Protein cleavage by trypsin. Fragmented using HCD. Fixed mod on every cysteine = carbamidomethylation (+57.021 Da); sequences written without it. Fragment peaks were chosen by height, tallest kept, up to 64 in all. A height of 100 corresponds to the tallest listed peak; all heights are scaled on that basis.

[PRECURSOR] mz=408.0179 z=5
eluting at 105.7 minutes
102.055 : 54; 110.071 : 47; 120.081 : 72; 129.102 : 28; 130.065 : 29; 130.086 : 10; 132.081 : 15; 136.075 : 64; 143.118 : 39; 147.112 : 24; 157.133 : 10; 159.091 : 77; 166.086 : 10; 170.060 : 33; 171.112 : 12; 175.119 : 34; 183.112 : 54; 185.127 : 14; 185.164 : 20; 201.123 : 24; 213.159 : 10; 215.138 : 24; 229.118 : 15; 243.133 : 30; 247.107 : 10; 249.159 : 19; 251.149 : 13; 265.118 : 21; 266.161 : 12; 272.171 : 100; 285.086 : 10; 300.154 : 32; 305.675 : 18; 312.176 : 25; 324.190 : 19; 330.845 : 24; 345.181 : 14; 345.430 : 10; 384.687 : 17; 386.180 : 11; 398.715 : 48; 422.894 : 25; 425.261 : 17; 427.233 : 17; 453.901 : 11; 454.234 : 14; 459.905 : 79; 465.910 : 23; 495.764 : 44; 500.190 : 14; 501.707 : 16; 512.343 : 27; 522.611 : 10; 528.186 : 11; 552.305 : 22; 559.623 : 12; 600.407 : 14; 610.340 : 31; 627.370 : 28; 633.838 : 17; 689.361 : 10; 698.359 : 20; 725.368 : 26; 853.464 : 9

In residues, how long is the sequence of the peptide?
The peptide is 17 residues long.

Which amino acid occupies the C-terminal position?
Arginine (R).

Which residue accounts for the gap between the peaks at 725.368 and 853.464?
The residue mass of lysine (K) is 128.095, which matches the gap of 128.096.

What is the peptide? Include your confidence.
EVLEGLEYLHKN(deam)GQIHR (99%)

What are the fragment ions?
102.055 (a1); 110.071 (H immonium); 136.075 (Y immonium); 175.119 (y1); 201.123 (a2); 229.118 (b2); 300.154 (internal-LEG); 305.675 (y5^2+); 312.176 (y2); 324.190 (b3-H2O); 330.845 (y8^3+); 422.894 (y10^3+); 425.261 (y3); 427.233 (y7^2+); 465.910 (y11^3+); 495.764 (y8^2+); 522.611 (y13^3+); 552.305 (y9^2+); 610.340 (y5); 633.838 (y10^2+); 689.361 (y11-H2O^2+); 698.359 (y11^2+); 725.368 (y6); 853.464 (y7)

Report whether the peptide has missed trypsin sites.
Yes, 1; the enzyme did not cut after K11.

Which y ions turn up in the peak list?
y1, y2, y3, y5, y6, y7, y8, y9, y10, y11 and y13.

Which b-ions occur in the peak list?
b2.